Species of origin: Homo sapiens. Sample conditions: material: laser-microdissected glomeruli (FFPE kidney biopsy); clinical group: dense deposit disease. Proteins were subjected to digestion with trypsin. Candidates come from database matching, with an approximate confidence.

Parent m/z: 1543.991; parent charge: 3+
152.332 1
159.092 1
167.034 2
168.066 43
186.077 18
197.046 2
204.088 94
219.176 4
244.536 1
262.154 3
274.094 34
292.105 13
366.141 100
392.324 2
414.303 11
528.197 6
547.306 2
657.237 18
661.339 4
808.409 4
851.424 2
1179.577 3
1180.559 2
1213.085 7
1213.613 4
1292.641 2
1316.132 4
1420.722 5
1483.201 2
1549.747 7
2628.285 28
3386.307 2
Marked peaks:
m/z 262.154: y2
m/z 547.306: y4
m/z 661.339: y5
m/z 808.409: y6
m/z 1179.577: y9
m/z 1292.641: y10
m/z 1420.722: y11
m/z 1549.747: y12
m/z 168.066: HexNAc-2H2O
m/z 186.077: HexNAc-H2O
m/z 204.088: HexNAc
m/z 274.094: NeuAc-H2O
m/z 292.105: NeuAc
m/z 366.141: HexHexNAc
m/z 528.197: Hex2HexNAc
m/z 657.237: HexHexNAcNeuAc
m/z 1213.085: Y0^2
m/z 2628.285: Y1
m/z 159.092: imm. W
Putative peptide: M[+15.9949]LN[+2204.7724]TSSLLEQLNEQFNWVSR
Chance of being right: 90%
Modifications: oxidation on M1 and an N-glycan of composition HexNAc4Hex5NeuAc2 on N3 | Backbone bonds with an ion: 8 of 19 | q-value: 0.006 | Source protein: Clusterin (CLU, P10909) | Neutral mass: 4628.951 Da